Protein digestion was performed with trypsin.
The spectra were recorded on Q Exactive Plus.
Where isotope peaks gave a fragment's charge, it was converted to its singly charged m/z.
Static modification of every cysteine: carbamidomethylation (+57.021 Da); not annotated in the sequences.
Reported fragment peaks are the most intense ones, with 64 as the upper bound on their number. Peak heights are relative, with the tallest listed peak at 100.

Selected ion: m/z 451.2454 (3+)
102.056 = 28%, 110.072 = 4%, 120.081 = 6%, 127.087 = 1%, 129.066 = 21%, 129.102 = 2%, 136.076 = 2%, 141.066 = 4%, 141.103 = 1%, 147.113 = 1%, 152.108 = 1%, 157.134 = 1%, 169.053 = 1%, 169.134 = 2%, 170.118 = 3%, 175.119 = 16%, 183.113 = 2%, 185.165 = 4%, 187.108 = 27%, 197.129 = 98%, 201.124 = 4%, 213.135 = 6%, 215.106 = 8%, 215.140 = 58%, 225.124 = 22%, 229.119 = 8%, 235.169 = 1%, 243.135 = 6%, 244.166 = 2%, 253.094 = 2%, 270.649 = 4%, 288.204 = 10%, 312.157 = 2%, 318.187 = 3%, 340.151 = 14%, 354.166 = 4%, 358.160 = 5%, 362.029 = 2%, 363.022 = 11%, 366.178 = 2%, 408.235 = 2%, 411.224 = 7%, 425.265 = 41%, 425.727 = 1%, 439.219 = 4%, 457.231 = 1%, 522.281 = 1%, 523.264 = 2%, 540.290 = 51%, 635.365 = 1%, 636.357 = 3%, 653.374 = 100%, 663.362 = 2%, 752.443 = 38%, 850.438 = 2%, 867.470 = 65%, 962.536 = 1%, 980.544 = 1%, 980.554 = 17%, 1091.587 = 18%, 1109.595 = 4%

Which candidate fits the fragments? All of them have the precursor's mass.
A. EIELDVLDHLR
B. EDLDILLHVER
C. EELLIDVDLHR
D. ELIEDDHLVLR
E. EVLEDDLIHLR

Option A.

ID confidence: 99%
Fragment ions: 102.06 a1 | 110.07 H immonium | 175.12 y1 | 201.12 internal-LD-CO | 213.14 y3++ | 215.14 a2 | 225.12 b2-H2O | 229.12 internal-LD | 243.14 b2 | 253.09 internal-DH | 270.65 y4++ | 288.20 y2 | 318.19 y5-H2O++ | 340.15 internal-ELD-H2O | 354.17 b3-H2O | 358.16 internal-ELD | 366.18 internal-LDH | 408.24 y3-NH3 | 425.27 y3 | 425.73 y7-NH3++ | 457.23 internal-ELDV | 522.28 y4-H2O | 523.26 y4-NH3 | 540.29 y4 | 635.37 y5-H2O | 653.37 y5 | 752.44 y6 | 850.44 y7-NH3 | 867.47 y7 | 962.54 y8-H2O | 980.55 y8 | 1091.59 y9-H2O | 1109.60 y9